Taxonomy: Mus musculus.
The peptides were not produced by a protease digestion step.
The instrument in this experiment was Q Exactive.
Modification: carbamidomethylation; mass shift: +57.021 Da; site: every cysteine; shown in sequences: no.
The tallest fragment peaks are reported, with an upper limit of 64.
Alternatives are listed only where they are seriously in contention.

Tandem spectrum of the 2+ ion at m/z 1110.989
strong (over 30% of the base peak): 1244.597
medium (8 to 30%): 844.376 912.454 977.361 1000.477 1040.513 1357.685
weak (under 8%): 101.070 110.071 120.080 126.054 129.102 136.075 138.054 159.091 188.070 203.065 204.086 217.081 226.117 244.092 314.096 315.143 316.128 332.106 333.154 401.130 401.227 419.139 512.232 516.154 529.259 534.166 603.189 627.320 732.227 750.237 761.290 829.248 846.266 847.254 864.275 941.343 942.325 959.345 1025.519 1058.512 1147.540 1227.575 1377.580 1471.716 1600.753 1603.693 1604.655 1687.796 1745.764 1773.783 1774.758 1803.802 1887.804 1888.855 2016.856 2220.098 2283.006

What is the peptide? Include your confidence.
TDDSDSENLPFRPEGLDQW
P(correct): 99%
Other contenders: -

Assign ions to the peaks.
m/z 333.15: y2
m/z 844.38: y7
m/z 1000.48: y8
m/z 1147.54: y9
m/z 1244.60: y10
m/z 1357.69: y11
m/z 1471.72: y12
m/z 1600.75: y13
m/z 1687.80: y14
m/z 217.08: b2
m/z 332.11: b3
m/z 419.14: b4
m/z 534.17: b5
m/z 750.24: b7
m/z 864.28: b8
m/z 977.36: b9
m/z 1377.58: b12
m/z 1603.69: b14
m/z 1773.78: b16
m/z 2016.86: b18
m/z 315.14: y2-H2O
m/z 316.13: y2-NH3
m/z 1227.58: y10-NH3
m/z 314.10: b3-H2O
m/z 401.13: b4-H2O
m/z 516.15: b5-H2O
m/z 603.19: b6-H2O
m/z 732.23: b7-H2O
m/z 846.27: b8-H2O
m/z 847.25: b8-NH3
m/z 959.35: b9-H2O
m/z 203.07: internal DS
m/z 244.09: internal EN
m/z 401.23: internal PFR
m/z 512.23: internal PEGLD
m/z 627.32: internal PFRPE
m/z 101.07: Q immonium
m/z 120.08: F immonium
m/z 159.09: W immonium

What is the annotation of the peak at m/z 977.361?
m/z 977.361: b9, the first 9 residues (TDDSDSENL), charge 1+.

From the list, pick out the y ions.
y2, y7, y8, y9, y10, y11, y12, y13 and y14.

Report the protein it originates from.
Peptide YY (Pyy, Q9EPS2), residues 80 to 98.

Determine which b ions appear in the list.
b2, b3, b4, b5, b7, b8, b9, b12, b14, b16 and b18.